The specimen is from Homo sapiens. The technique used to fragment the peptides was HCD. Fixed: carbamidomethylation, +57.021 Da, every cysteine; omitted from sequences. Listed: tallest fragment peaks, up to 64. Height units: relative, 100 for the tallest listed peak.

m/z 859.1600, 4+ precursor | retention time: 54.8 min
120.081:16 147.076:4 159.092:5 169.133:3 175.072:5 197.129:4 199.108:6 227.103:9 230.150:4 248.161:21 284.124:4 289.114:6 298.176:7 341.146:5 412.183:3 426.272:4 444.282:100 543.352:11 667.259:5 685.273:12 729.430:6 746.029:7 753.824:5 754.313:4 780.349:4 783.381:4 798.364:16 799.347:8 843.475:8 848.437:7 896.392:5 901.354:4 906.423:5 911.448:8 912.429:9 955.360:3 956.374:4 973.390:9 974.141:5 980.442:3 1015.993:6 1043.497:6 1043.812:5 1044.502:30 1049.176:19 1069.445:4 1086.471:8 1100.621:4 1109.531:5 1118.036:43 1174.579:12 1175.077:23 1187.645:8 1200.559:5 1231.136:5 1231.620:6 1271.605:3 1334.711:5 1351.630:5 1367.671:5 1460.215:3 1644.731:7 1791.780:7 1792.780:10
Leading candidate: SSNPEGGAGSELIFGGYDHSHFSGSLNWVPVTK 99%
Modified residues: none
Chemical formula: C153H221N41O50
Precursor mass error: +2.9 ppm
Intensity explained: 72%
Backbone bonds with an ion: 18 of 32
Protein: Cathepsin E (CTSE, P14091)
Taxon: Homo sapiens
Fragment annotation:
120.081 16 imm(F)
147.076 4 a2
159.092 5 imm(W)
169.133 3 internal-VP-CO
175.072 5 b2
197.129 4 internal-VP
199.108 6 internal-PE-CO
227.103 9 internal-PE
230.150 4 y2-H2O
248.161 21 y2
284.124 4 internal-PEG
289.114 6 b3
298.176 7 internal-PVT
341.146 5 internal-NPE
412.183 3 internal-PEGGA
426.272 4 y4-H2O
444.282 100 y4
543.352 11 y5
667.259 5 ?
685.273 12 ?
729.430 6 y6
746.029 7 ?
753.824 5 ?
754.313 4 ?
780.349 4 ?
783.381 4 y21+++
798.364 16 ?
799.347 8 ?
843.475 8 y7
848.437 7 y15++
896.392 5 ?
901.354 4 ?
906.423 5 ?
911.448 8 ?
912.429 9 ?
955.360 3 ?
956.374 4 ?
973.390 9 b11
974.141 5 ?
980.442 3 ?
1015.993 6 y18++
1043.497 6 ?
1043.812 5 ?
1044.502 30 y19++
1049.176 19 y30+++
1069.445 4 b12-NH3
1086.471 8 b12
1100.621 4 y10
1109.531 5 y20-NH3++
1118.036 43 y20++
1174.579 12 y21++
1175.077 23 y21++ iso1
1187.645 8 y11
1200.559 5 ?
1231.136 5 ?
1231.620 6 ?
1271.605 3 ?
1334.711 5 y12
1351.630 5 ?
1367.671 5 y25++
1460.215 3 y28++
1644.731 7 ?
1791.780 7 ?
1792.780 10 ?